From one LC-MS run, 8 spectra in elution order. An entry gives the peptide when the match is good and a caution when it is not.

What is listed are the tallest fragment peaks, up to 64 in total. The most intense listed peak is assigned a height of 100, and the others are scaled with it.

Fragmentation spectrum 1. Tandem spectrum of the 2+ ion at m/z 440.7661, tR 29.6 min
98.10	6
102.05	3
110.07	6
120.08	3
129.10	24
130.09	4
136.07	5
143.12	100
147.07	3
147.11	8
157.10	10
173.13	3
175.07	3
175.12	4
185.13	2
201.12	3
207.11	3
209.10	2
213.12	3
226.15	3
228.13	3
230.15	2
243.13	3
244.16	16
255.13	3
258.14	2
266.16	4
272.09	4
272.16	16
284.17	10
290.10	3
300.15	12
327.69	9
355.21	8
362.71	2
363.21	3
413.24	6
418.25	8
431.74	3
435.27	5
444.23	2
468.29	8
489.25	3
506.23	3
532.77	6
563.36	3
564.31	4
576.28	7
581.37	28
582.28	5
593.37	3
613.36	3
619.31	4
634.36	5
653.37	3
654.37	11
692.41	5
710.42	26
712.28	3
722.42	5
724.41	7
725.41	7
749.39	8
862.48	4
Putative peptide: [+57.0215]-IELLAHK (confidence 85%)
Elemental formula: C40H69N11O11
Precursor error: -0.2 ppm
From protein: Sialate O-acetylesterase (SIAE, Q9HAT2)
Annotated peaks:
98.10	6	n/a
102.05	3	imm(E)
110.07	6	imm(H)
120.08	3	n/a
129.10	24	y1-H2O
130.09	4	y1-NH3
136.07	5	n/a
143.12	100	a1
147.07	3	n/a
147.11	8	y1
157.10	10	n/a
173.13	3	n/a
175.07	3	n/a
175.12	4	n/a
185.13	2	internal-LA
201.12	3	n/a
207.11	3	n/a
209.10	2	internal-AH
213.12	3	n/a
226.15	3	n/a
228.13	3	n/a
230.15	2	n/a
243.13	3	internal-EL
244.16	16	n/a
255.13	3	n/a
258.14	2	n/a
266.16	4	y2-H2O
272.09	4	n/a
272.16	16	a2
284.17	10	y2
290.10	3	n/a
300.15	12	b2
327.69	9	n/a
355.21	8	y3
362.71	2	n/a
363.21	3	n/a
413.24	6	b3
418.25	8	n/a
431.74	3	n/a
435.27	5	internal-LLAH
444.23	2	n/a
468.29	8	y4
489.25	3	n/a
506.23	3	n/a
532.77	6	n/a
563.36	3	n/a
564.31	4	n/a
576.28	7	n/a
581.37	28	y5
582.28	5	n/a
593.37	3	n/a
613.36	3	n/a
619.31	4	n/a
634.36	5	n/a
653.37	3	n/a
654.37	11	n/a
692.41	5	y6-H2O
710.42	26	y6
712.28	3	n/a
722.42	5	n/a
724.41	7	n/a
725.41	7	n/a
749.39	8	n/a
862.48	4	n/a

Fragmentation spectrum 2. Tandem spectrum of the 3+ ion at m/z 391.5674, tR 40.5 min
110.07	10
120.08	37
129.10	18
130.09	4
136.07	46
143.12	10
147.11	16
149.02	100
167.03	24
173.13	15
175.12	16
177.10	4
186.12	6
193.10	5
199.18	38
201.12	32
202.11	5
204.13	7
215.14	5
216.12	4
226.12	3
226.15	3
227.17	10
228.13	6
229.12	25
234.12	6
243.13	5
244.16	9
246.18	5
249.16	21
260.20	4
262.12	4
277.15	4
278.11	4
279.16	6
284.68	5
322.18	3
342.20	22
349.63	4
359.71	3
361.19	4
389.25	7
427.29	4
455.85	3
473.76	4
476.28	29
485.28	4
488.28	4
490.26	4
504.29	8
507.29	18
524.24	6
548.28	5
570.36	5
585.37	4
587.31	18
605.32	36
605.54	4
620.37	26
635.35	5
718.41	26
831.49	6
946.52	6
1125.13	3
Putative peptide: ILDLIESGK[+57.0215]K (confidence 70%)
Annotated peaks:
110.07	10	n/a
120.08	37	n/a
129.10	18	y1-H2O
130.09	4	y1-NH3
136.07	46	n/a
143.12	10	n/a
147.11	16	y1
149.02	100	n/a
167.03	24	n/a
173.13	15	n/a
175.12	16	n/a
177.10	4	n/a
186.12	6	n/a
193.10	5	n/a
199.18	38	a2
201.12	32	n/a
202.11	5	n/a
204.13	7	n/a
215.14	5	n/a
216.12	4	n/a
226.12	3	n/a
226.15	3	n/a
227.17	10	b2
228.13	6	n/a
229.12	25	n/a
234.12	6	n/a
243.13	5	n/a
244.16	9	n/a
246.18	5	n/a
249.16	21	n/a
260.20	4	n/a
262.12	4	n/a
277.15	4	n/a
278.11	4	n/a
279.16	6	n/a
284.68	5	n/a
322.18	3	n/a
342.20	22	b3
349.63	4	n/a
359.71	3	y6++
361.19	4	n/a
389.25	7	y3
427.29	4	n/a
455.85	3	n/a
473.76	4	y8++
476.28	29	y4
485.28	4	n/a
488.28	4	n/a
490.26	4	n/a
504.29	8	n/a
507.29	18	n/a
524.24	6	n/a
548.28	5	n/a
570.36	5	n/a
585.37	4	n/a
587.31	18	y5-H2O
605.32	36	y5
605.54	4	n/a
620.37	26	n/a
635.35	5	n/a
718.41	26	y6
831.49	6	y7
946.52	6	y8
1125.13	3	n/a

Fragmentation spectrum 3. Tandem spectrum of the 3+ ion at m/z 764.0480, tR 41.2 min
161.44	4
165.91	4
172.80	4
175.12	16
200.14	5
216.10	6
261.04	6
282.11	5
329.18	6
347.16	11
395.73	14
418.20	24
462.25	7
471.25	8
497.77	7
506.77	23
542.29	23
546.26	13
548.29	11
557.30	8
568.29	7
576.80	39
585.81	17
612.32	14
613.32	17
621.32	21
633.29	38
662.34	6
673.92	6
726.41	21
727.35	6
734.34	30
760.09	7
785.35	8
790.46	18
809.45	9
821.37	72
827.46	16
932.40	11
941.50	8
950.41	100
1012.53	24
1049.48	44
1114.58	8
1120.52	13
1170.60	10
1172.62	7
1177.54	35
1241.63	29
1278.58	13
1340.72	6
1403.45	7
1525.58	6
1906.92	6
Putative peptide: [+57.0215]-KAEGVALTNATGAVESTSQAGDR (confidence 55%); or KAE[+57.0215]GVALTNATGAVESTSQAGDR (confidence 10%)
These differ only in where the modification sits.
Annotated peaks, assuming the first:
161.44	4	n/a
165.91	4	n/a
172.80	4	n/a
175.12	16	y1
200.14	5	n/a
216.10	6	internal-TN
261.04	6	n/a
282.11	5	n/a
329.18	6	internal-LTN
347.16	11	y3
395.73	14	n/a
418.20	24	y4
462.25	7	b9-H2O++
471.25	8	b9++
497.77	7	b10-H2O++
506.77	23	b10++
542.29	23	b5
546.26	13	y5
548.29	11	b11-H2O++
557.30	8	b11++
568.29	7	n/a
576.80	39	b12-H2O++
585.81	17	b12++
612.32	14	b13-H2O++
613.32	17	b6
621.32	21	b13++
633.29	38	y6
662.34	6	b14-NH3++
673.92	6	n/a
726.41	21	b7
727.35	6	n/a
734.34	30	y7
760.09	7	n/a
785.35	8	n/a
790.46	18	n/a
809.45	9	b8-H2O
821.37	72	y8
827.46	16	b8
932.40	11	y9-H2O
941.50	8	b9
950.41	100	y9
1012.53	24	b10
1049.48	44	y10
1114.58	8	n/a
1120.52	13	y11
1170.60	10	b12
1172.62	7	n/a
1177.54	35	y12
1241.63	29	b13
1278.58	13	y13
1340.72	6	b14
1403.45	7	n/a
1525.58	6	n/a
1906.92	6	n/a

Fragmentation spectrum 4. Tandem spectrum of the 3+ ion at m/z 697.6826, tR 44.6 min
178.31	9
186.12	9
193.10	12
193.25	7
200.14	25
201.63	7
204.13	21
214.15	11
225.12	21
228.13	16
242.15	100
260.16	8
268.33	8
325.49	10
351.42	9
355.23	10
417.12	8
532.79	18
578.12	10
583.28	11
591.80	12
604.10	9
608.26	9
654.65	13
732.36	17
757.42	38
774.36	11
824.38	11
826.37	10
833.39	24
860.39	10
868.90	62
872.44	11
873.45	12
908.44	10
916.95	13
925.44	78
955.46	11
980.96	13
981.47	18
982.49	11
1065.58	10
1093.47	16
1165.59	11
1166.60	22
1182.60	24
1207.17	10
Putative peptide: LQIASDENYK[+57.0215]DPTNLQGK (confidence 20%); or LQIASDE[+57.0215]NYKDPTNLQGK (confidence 15%)
These differ only in where the modification sits.
Annotated peaks, assuming the first:
178.31	9	n/a
186.12	9	y2-H2O
193.10	12	n/a
193.25	7	n/a
200.14	25	internal-NL-CO
201.63	7	n/a
204.13	21	y2
214.15	11	a2
225.12	21	b2-NH3
228.13	16	internal-NL
242.15	100	b2
260.16	8	n/a
268.33	8	n/a
325.49	10	n/a
351.42	9	n/a
355.23	10	b3
417.12	8	n/a
532.79	18	n/a
578.12	10	n/a
583.28	11	n/a
591.80	12	n/a
604.10	9	n/a
608.26	9	n/a
654.65	13	n/a
732.36	17	y12++
757.42	38	y7
774.36	11	n/a
824.38	11	y14-H2O++
826.37	10	n/a
833.39	24	y14++
860.39	10	y15-NH3++
868.90	62	y15++
872.44	11	y8
873.45	12	y8 13C
908.44	10	n/a
916.95	13	n/a
925.44	78	y16++
955.46	11	n/a
980.96	13	y17-NH3++
981.47	18	y17-NH3++ 13C
982.49	11	n/a
1065.58	10	n/a
1093.47	16	n/a
1165.59	11	n/a
1166.60	22	n/a
1182.60	24	n/a
1207.17	10	n/a

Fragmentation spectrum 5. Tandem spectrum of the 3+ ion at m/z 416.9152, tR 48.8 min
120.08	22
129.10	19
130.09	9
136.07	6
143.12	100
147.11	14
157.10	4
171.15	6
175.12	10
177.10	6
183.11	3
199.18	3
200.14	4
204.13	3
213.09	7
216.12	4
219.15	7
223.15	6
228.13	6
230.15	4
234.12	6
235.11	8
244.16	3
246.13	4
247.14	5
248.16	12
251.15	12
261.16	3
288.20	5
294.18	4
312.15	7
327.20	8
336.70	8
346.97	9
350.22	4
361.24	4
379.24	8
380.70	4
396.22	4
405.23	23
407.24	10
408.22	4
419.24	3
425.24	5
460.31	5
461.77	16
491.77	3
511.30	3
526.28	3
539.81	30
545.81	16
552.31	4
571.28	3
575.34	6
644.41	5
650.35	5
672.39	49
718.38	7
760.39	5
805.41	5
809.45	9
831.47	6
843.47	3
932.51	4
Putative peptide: [+57.0215]-LGVLHPDVITK (confidence 90%)
Elemental formula: C57H97N15O16
Precursor error: -0.0 ppm
From protein: Phenylalanine--tRNA ligase beta subunit (FARSB, Q9NSD9)
Annotated peaks:
120.08	22	n/a
129.10	19	y1-H2O
130.09	9	y1-NH3
136.07	6	n/a
143.12	100	a1
147.11	14	y1
157.10	4	internal-GV
171.15	6	n/a
175.12	10	n/a
177.10	6	n/a
183.11	3	n/a
199.18	3	n/a
200.14	4	a2
204.13	3	n/a
213.09	7	internal-PD
216.12	4	n/a
219.15	7	n/a
223.15	6	internal-LH-CO
228.13	6	b2
230.15	4	y2-H2O
234.12	6	n/a
235.11	8	n/a
244.16	3	n/a
246.13	4	n/a
247.14	5	n/a
248.16	12	y2
251.15	12	internal-LH
261.16	3	n/a
288.20	5	n/a
294.18	4	n/a
312.15	7	internal-PDV
327.20	8	b3
336.70	8	y6++
346.97	9	n/a
350.22	4	internal-VLH
361.24	4	y3
379.24	8	n/a
380.70	4	n/a
396.22	4	y7-H2O++
405.23	23	y7++
407.24	10	internal-GVLH
408.22	4	n/a
419.24	3	n/a
425.24	5	internal-PDVI
460.31	5	y4
461.77	16	y8++
491.77	3	n/a
511.30	3	y9++
526.28	3	internal-PDVIT
539.81	30	y10++
545.81	16	n/a
552.31	4	n/a
571.28	3	n/a
575.34	6	y5
644.41	5	n/a
650.35	5	n/a
672.39	49	y6
718.38	7	n/a
760.39	5	n/a
805.41	5	n/a
809.45	9	y7
831.47	6	n/a
843.47	3	n/a
932.51	4	n/a

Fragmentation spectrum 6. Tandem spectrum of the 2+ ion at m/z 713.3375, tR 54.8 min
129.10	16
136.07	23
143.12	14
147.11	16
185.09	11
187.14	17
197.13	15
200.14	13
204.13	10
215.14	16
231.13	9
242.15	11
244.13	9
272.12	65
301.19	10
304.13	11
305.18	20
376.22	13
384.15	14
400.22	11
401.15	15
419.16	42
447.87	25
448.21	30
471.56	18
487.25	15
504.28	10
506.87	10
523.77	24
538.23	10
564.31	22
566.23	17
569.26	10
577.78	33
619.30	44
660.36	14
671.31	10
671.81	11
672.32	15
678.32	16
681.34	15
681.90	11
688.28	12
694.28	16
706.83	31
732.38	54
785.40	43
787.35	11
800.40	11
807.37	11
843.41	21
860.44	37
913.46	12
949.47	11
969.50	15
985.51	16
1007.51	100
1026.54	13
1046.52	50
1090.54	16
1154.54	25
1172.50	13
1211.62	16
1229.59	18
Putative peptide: no reliable match

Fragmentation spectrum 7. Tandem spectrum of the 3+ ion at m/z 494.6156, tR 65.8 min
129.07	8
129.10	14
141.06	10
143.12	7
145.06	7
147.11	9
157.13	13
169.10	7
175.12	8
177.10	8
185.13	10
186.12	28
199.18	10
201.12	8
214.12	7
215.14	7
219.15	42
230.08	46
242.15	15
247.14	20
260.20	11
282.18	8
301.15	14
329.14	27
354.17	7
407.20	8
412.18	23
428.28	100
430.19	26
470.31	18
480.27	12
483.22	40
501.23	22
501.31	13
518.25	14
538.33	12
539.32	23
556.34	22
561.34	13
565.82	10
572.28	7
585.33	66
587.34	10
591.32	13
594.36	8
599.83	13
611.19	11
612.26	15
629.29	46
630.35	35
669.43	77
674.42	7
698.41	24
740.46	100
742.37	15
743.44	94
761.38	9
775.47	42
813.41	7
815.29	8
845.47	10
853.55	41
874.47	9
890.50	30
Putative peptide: [+57.0215]-GDVTAQIALQPALK (confidence 65%); or GD[+57.0215]VTAQIALQPALK (confidence 5%)
These differ only in where the modification sits.
Annotated peaks, assuming the first:
129.07	8	n/a
129.10	14	y1-H2O
141.06	10	n/a
143.12	7	n/a
145.06	7	n/a
147.11	9	y1
157.13	13	internal-IA-CO
169.10	7	internal-PA
175.12	8	n/a
177.10	8	n/a
185.13	10	internal-IA
186.12	28	n/a
199.18	10	n/a
201.12	8	internal-VT
214.12	7	n/a
215.14	7	n/a
219.15	42	n/a
230.08	46	b2
242.15	15	internal-QI
247.14	20	n/a
260.20	11	y2
282.18	8	internal-PAL
301.15	14	a3
329.14	27	b3
354.17	7	n/a
407.20	8	n/a
412.18	23	b4-H2O
428.28	100	y4
430.19	26	b4
470.31	18	n/a
480.27	12	n/a
483.22	40	b5-H2O
501.23	22	b5
501.31	13	n/a
518.25	14	n/a
538.33	12	n/a
539.32	23	y5-NH3
556.34	22	y5
561.34	13	n/a
565.82	10	n/a
572.28	7	n/a
585.33	66	n/a
587.34	10	n/a
591.32	13	n/a
594.36	8	n/a
599.83	13	n/a
611.19	11	n/a
612.26	15	b6-NH3
629.29	46	b6
630.35	35	n/a
669.43	77	y6
674.42	7	n/a
698.41	24	n/a
740.46	100	y7
742.37	15	b7
743.44	94	n/a
761.38	9	n/a
775.47	42	n/a
813.41	7	b8
815.29	8	n/a
845.47	10	n/a
853.55	41	y8
874.47	9	n/a
890.50	30	n/a

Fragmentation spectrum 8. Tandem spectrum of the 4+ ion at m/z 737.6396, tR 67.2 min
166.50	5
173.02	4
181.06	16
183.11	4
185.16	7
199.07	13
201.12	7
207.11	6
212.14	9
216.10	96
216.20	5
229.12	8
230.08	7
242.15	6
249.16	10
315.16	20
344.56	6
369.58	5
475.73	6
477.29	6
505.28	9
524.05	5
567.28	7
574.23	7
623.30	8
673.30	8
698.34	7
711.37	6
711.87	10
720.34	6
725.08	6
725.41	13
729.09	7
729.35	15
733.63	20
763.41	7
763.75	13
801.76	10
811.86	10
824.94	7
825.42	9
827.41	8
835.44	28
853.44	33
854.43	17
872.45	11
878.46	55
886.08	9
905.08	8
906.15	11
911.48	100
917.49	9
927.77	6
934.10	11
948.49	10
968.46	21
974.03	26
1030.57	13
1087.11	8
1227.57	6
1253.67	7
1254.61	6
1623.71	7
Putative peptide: no reliable match

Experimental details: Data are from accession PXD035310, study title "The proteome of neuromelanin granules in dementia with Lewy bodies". Biological source: Homo sapiens. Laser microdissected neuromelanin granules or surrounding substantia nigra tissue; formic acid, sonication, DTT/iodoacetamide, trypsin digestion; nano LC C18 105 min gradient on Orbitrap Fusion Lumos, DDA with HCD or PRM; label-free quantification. The protease here was trypsin. For these measurements the instrument was Orbitrap Fusion Lumos and fragmentation was done by HCD.